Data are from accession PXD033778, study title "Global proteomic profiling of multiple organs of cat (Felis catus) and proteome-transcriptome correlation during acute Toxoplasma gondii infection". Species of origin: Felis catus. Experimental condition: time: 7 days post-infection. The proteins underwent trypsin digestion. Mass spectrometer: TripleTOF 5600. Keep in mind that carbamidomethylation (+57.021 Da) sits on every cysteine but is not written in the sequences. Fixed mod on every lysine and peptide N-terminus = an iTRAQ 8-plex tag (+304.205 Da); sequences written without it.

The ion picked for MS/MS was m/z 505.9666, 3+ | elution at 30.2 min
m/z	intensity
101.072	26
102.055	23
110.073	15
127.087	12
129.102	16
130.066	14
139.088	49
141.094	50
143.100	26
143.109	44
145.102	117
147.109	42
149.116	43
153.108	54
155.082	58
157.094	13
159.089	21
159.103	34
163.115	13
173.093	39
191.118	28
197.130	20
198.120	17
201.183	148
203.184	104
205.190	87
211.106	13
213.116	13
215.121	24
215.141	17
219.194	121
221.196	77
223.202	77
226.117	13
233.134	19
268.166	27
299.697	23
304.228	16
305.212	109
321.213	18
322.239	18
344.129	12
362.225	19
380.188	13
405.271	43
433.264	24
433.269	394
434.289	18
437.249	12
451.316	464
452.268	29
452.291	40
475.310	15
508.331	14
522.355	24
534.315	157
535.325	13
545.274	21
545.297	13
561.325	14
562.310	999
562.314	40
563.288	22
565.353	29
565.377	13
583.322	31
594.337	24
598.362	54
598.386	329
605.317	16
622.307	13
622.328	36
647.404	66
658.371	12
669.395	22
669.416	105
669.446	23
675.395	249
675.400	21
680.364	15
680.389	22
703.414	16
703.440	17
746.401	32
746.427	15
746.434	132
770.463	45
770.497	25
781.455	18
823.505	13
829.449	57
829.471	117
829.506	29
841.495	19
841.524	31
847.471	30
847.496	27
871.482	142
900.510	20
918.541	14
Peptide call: QEIATAFK (very high)
Modified residues: only the fixed ones
Elemental formula: C55[13C]14H114N16[15N]2O19
Monoisotopic mass: 1514.8918 Da
Intensity explained: 37%
Cleavages seen: 7 of 7
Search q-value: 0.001
Precursor neutral mass: 1514.878 Da
Residues the ladder does not order: none
Ion assignments: 451.316 is y1, 598.386 is y2, 299.697 is y2 2+, 669.416 is y3, 770.463 is y4, 841.495 is y5, 433.269 is b1, 562.314 is b2, 675.400 is b3, 746.434 is b4, 847.471 is b5, 434.289 is y1-NH3, 823.505 is y5-H2O, 545.297 is b2-NH3, 658.371 is b3-NH3, 829.471 is b5-H2O, 900.510 is b6-H2O, 405.271 is a1, 534.315 is a2, 647.404 is a3, 101.072 is imm. Q, 102.055 is imm. E, 305.212 is cleaved tag